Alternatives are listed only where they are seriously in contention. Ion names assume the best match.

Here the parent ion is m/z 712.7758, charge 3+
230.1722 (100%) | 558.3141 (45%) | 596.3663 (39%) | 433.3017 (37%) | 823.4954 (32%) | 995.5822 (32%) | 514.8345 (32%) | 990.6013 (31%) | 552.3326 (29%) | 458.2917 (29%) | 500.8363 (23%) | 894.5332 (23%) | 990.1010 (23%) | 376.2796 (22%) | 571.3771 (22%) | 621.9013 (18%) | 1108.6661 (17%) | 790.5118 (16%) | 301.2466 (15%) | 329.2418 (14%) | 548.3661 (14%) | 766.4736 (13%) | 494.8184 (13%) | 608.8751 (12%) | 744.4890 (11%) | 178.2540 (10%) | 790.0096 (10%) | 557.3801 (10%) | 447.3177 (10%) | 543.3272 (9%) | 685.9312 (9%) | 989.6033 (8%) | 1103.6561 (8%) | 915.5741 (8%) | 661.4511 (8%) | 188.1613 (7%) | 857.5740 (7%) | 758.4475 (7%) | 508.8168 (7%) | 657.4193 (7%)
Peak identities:
y1 376.2796
y2 433.3017
y3 596.3663
y5 766.4736
y6 823.4954
y7 894.5332
y8 995.5822
y9 1108.6661
y11 2+ 790.0096
b1 329.2418
b3 558.3141
b4 915.5741
b4 2+ 458.2917
b5 2+ 514.8345
b6 2+ 571.3771
b7 2+ 621.9013
b8 2+ 657.4193
b9 2+ 685.9312
a1 301.2466
whole tag 230.1722
y11 2+ isotope 790.5118
First choice: (tmt)-VNDK(tmt)IITAGGIYGK(tmt) (0.99)
PTMs: a TMT 6/10/11-plex tag on the N-terminus, a TMT 6/10/11-plex tag on K4 and a TMT 6/10/11-plex tag on K14
Formula: C89[13C]12H169N20[15N]3O26
Calculated monoisotopic mass: 2135.2923 Da
Explained intensity: 69%
Bond coverage: 11 of 13
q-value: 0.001
Source protein: Preprotein translocase, YajC subunit (Dhaf_3621, B8FQV1)
Protein positions: 43-56
Taxon: Desulfitobacterium hafniense
Observed mass: 2135.306 Da
Residues whose order the peaks leave open: N2-D3, G10-I11

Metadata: Species: Desulfitobacterium hafniense DCB-2. Desulfitobacterium hafniense strain DCB-2 was grown in six conditions (pyruvate fermentation and five respiratory combinations of electron donors: pyruvate, lactate, H2; and acceptors: fumarate, the organohalide 3-chloro-4-hydroxyphenylacetate) to identify proteins linked to each energy metabolism. Triplicate cultures (18 samples) were split over two TMT10plex sets with a pooled bridge channel, each set fractionated into 12 OFF-Gel fractions. Recorded for this sample: strain: DCB-2; material: cells; extract: OFF-Gel peptide fraction; fraction: 11. The digest was prepared with trypsin. Tandem mass spectra were obtained on Orbitrap Fusion Lumos by means of HCD fragmentation.